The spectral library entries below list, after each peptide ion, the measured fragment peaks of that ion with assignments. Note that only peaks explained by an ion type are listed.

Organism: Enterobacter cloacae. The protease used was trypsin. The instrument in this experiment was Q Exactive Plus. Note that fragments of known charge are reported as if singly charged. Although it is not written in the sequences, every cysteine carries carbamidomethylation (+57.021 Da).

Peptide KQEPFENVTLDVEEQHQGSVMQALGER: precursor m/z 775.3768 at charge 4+
215.139=8 "internal TL" | 229.120=11 "internal LD" | 258.109=4 "internal QE" | 330.166=8 "internal TLD" | 361.185=24 "y3" | 374.172=7 "internal EPF"
386.204=19 "b3" | 474.269=17 "y4" | 488.213=5 "internal PFEN" | 545.306=32 "y5" | 630.321=14 "b5" | 656.338=4 "y6-NH3"
673.366=33 "y6" | 711.850=8 "y13-H2O^2" | 712.339=4 "y13-NH3^2" | 741.355=7 "b6-H2O" | 759.371=30 "b6" | 804.405=46 "y7"
840.902=7 "y15-H2O^2" | 841.389=10 "y15-NH3^2" | 855.408=7 "b7-H2O" | 856.388=19 "b7-NH3" | 873.413=72 "b7" | 903.470=9 "y8"
955.463=6 "b8-NH3" | 962.454=7 "b16^2" | 972.482=40 "b8" | 990.518=6 "y9" | 1047.526=61 "y10" | 1056.510=20 "b9-NH3"
1073.526=32 "b9" | 1089.514=10 "b19-H2O^2" | 1139.534=10 "b20-NH3^2" | 1158.575=8 "y11-NH3" | 1175.583=41 "y11" | 1301.635=10 "b11"
1312.650=44 "y12" | 1569.757=12 "y14" | 1698.791=40 "y15" | 1797.857=43 "y16" | 1895.870=16 "y17-NH3" | 1912.887=100 "y17"
2025.973=48 "y18" | 2109.010=23 "b18" | 2127.015=89 "y19"
Est. probability: 0.99

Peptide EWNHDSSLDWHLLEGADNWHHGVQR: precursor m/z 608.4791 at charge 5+
324.147=19 "internal WH" | 439.173=29 "internal DWH" | 459.266=36 "y4" | 596.328=97 "y5" | 664.247=29 "b5-H2O" | 733.388=50 "y6"
751.833=19 "b12-H2O^2" | 838.307=44 "b7-H2O" | 1033.510=42 "y8" | 1148.536=44 "y9" | 1219.578=17 "y10" | 1276.595=76 "y11"
1387.627=33 "y12-H2O" | 1389.568=36 "b11-H2O" | 1405.642=50 "y12" | 1518.722=100 "y13" | 1613.797=15 "y14-H2O" | 1631.806=72 "y14"
1750.850=14 "y15-H2O" | 1768.867=89 "y15" | 1954.950=31 "y16" | 2051.955=21 "y17-H2O" | 2069.973=67 "y17" | 2270.087=16 "y19"
Est. probability: 0.99

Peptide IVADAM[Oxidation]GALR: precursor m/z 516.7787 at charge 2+
72.082=18 "Imm-V" | 86.097=100 "Imm-L/I" | 88.040=3 "Imm-D" | 175.119=14 "y1" | 185.165=34 "a2" | 213.160=17 "b2"
416.266=4 "y4" | 570.341=4 "y6-CH4SO" | 634.333=6 "y6" | 685.366=7 "y7-CH4SO" | 749.365=7 "y7" | 756.401=28 "y8-CH4SO"
820.400=30 "y8" | 919.452=7 "y9"
Est. probability: 0.99

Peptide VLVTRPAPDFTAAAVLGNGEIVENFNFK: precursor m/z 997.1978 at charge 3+
213.160=10 "b2" | 294.183=9 "y2" | 408.227=13 "y3" | 555.294=14 "y4" | 569.380=11 "b5" | 599.337=16 "b11^2"
669.337=18 "y5" | 798.380=36 "y6" | 880.426=6 "y7-NH3" | 897.448=43 "y7" | 949.554=12 "b9" | 1010.531=28 "y8"
1096.611=20 "b10" | 1139.570=10 "y9" | 1179.654=41 "b11-H2O" | 1196.597=15 "y10" | 1250.692=70 "b12-H2O" | 1268.703=62 "b12"
1293.607=9 "y11-NH3" | 1310.644=25 "y11" | 1321.731=10 "b13-H2O" | 1339.739=100 "b13" | 1350.635=25 "y12-NH3" | 1367.662=95 "y12"
1382.782=6 "a14" | 1392.771=7 "b14-H2O" | 1410.778=87 "b14" | 1480.752=45 "y13" | 1509.843=42 "b15" | 1579.817=9 "y14"
1622.930=16 "b16" | 1679.953=6 "b17" | 1851.023=8 "b19"
Est. probability: 0.99